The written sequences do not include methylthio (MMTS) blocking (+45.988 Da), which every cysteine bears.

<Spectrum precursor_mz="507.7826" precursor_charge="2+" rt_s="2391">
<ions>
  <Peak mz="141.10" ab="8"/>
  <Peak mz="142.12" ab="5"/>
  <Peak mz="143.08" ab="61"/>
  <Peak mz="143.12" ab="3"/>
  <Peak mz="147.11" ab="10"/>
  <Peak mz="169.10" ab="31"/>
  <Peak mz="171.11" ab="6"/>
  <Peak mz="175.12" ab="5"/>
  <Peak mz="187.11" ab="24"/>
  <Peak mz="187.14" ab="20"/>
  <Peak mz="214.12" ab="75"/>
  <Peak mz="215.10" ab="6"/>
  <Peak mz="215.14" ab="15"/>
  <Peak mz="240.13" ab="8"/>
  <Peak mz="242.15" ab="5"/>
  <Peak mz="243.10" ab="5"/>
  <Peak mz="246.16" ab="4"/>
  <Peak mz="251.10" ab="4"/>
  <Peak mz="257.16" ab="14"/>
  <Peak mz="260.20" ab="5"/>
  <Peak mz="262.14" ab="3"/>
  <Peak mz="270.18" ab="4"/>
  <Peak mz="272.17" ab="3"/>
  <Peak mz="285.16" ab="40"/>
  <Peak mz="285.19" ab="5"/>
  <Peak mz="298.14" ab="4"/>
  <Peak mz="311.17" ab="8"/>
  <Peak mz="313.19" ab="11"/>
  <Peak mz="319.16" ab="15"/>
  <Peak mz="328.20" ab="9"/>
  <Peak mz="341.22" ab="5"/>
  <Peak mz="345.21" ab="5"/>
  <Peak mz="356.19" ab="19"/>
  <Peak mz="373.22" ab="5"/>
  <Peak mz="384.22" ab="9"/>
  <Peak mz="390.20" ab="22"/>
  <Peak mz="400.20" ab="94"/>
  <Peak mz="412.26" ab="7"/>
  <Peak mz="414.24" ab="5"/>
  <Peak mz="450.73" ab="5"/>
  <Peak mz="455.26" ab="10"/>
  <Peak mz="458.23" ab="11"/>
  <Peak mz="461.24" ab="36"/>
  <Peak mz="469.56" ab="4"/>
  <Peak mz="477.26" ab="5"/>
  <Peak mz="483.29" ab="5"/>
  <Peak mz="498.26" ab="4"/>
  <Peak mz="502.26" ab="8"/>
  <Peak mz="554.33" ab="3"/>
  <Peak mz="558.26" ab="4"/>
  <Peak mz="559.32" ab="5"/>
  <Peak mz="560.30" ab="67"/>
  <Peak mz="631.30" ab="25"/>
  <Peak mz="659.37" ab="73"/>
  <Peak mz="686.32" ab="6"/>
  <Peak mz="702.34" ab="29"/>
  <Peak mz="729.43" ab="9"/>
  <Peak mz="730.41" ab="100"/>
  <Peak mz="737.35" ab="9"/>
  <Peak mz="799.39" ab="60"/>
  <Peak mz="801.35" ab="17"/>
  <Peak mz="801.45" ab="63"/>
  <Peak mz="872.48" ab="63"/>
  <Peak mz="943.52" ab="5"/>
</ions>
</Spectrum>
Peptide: AAAAAVVAAGDK, 99%
PTMs: none
Monoisotopic mass: 1013.5506 Da
Intensity explained: 60%
Bonds covered: 11 of 11
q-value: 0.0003
Protein match: Poly(U)-binding-splicing factor PUF60 (Puf60, Q3UEB3)
Protein's organism: Mus musculus
Observed mass: 1013.551 Da
Annotation: 147.11 y1 +K; 262.14 y2 +D; 319.16 y3 +G; 390.20 y4 +A; 461.24 y5 +A; 560.30 y6 +V; 659.37 y7 +V; 730.41 y8 +A; 801.45 y9 +A; 872.48 y10 +A; 943.52 y11 +A; 143.08 b2 +AA; 214.12 b3 +A; 285.16 b4 +A; 356.19 b5 +A; 455.26 b6 +V; 554.33 b7 +V; 257.16 a4; 328.20 a5; 143.12 int. AV-28; 171.11 int. AV; 242.15 int. AAV; 270.18 int. AVV; 313.19 int. AAAV; 341.22 int. AAVV

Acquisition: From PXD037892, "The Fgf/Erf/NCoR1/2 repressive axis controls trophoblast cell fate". Species of origin: Mus musculus. Conditions of this sample: strain: TSGFP trophoblast stem cell line; material: trophoblast stem cells; genotype: Tbl1x-3xFlag overexpression; treatment: PD0325901; dose: 3 µM; extract: anti-FLAG co-immunoprecipitation of nuclear extract, on-bead digest; method: Orbitrap Fusion Lumos. Proteolytic enzyme: trypsin. How were the ions fragmented? By HCD.